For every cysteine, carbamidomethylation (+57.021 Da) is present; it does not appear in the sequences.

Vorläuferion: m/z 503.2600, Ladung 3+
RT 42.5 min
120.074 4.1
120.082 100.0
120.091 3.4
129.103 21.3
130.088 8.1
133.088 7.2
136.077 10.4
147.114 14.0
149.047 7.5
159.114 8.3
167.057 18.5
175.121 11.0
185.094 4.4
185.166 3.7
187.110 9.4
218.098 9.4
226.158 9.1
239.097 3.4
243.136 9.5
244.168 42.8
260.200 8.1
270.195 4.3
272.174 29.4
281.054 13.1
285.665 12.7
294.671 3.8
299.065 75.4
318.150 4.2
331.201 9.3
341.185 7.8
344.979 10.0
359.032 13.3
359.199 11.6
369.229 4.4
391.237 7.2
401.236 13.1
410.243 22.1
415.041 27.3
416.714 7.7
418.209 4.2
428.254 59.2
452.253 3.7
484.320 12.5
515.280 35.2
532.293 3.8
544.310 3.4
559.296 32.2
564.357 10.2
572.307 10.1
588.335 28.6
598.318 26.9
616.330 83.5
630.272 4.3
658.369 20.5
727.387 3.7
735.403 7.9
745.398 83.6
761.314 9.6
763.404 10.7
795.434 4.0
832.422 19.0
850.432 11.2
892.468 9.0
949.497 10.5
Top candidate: RIMNTFSVMPSPK
Probability correct: 0.90
Molecular formula: C66H110N18O18S2
Share of listed intensity explained: 66%
Bonds covered: 11 of 12
Measured neutral mass: 1506.758 Da
Order not shown by the fragments: R1-I2
Assigned peaks: 120.082 = imm. F | 745.398 = y7 | 616.330 = b5 | 428.254 = y4 | 244.168 = y2 | 515.280 = b4 | 559.296 = y5 | 588.335 = a5 | 598.318 = b5-H2O | 410.243 = y4-H2O | 129.103 = y1-H2O | 658.369 = y6 | 832.422 = b7-H2O | 147.114 = y1 | 401.236 = b3 | 850.432 = b7 | 763.404 = b6 | 949.497 = b8 | 187.110 = int(SV) | 331.201 = y3 | 226.158 = y2-H2O | 892.468 = y8 | 159.114 = int(SV-CO) | 130.088 = y1-NH3 | 735.403 = a6 | 416.714 = b7-H2O^2 | 185.094 = int(PS) | 270.195 = b2 | 318.150 = int(SVM) | 727.387 = y7-H2O

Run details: The sample was taken from Homo sapiens. Frag. method: HCD.